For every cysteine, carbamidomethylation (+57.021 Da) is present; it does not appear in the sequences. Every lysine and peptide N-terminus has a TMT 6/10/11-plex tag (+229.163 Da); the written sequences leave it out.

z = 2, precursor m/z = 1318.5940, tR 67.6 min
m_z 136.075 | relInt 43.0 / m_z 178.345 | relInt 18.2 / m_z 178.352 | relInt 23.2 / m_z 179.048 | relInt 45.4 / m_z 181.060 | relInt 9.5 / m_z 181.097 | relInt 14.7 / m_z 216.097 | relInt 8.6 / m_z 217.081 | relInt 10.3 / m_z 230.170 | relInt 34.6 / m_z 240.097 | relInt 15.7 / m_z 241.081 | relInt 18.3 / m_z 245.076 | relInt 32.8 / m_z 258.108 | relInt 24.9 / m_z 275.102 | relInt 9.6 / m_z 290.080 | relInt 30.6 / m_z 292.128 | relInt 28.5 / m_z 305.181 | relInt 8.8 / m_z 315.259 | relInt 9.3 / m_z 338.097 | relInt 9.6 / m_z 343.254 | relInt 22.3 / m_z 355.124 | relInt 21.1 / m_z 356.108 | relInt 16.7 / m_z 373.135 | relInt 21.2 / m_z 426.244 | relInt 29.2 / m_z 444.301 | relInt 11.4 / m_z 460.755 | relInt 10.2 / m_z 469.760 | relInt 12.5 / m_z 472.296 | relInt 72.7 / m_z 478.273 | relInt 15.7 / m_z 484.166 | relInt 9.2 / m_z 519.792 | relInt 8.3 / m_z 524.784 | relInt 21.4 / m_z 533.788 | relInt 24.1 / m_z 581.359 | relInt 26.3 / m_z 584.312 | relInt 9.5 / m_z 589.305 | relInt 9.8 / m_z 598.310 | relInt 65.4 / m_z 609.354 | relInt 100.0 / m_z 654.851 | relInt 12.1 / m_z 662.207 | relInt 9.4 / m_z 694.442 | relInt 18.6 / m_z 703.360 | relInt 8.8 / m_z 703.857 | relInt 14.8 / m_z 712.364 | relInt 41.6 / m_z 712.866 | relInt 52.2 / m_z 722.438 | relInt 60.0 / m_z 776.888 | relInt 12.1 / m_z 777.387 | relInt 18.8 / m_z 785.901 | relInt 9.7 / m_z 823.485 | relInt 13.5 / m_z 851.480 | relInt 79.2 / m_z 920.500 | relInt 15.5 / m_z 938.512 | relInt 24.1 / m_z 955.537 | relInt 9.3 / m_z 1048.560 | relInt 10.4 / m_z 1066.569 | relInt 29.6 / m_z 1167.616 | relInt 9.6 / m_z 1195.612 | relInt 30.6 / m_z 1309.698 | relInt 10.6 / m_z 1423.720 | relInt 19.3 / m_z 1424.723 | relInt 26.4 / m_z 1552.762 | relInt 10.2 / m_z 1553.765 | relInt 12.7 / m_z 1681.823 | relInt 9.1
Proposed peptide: LEHLESQELDEQIYQEDEC
P(correct): 99%
Elemental formula: C108[13C]4H171N26[15N]O44S
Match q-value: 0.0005
Organism: Homo sapiens
Stretches of unproven order: Q12-E18
Fragment annotation:
y1+ 179.048
b1+ 343.254
b2+ 472.296
b3+ 609.354
b4+ 722.438
b5+ 851.480
b6+ 938.512
b7+ 1066.569
b8+ 1195.612
b9++ 654.851
b10+ 1423.720
b10++ 712.364
b11+ 1552.762
b11++ 776.888
y2-H2O+ 290.080
y5-H2O+ 662.207
b6-H2O+ 920.500
b7-H2O+ 1048.560
b10-H2O++ 703.360
b10-NH3++ 703.857
a1+ 315.259
a2+ 444.301
a3+ 581.359
a4+ 694.442
a5+ 823.485
a8+ 1167.616
internal SQ 216.097
internal ES 217.081
internal QE-H2O 240.097
internal DE 245.076
internal QE 258.108
internal YQ 292.128
internal DEQ-H2O 355.124
internal DEQ 373.135
imm. Y 136.075
cleaved tag 230.170
b10++ iso1 712.866
b11++ iso1 777.387
b10+ iso1 1424.723
b11+ iso1 1553.765

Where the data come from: The study covers Homo sapiens and Mus musculus. The sample: material: patient-derived xenograft tumor; clinical group: ER-positive breast cancer; fraction: 04. Cleavage enzyme: trypsin. Peptides were fragmented with HCD and the spectra were recorded on LTQ Orbitrap.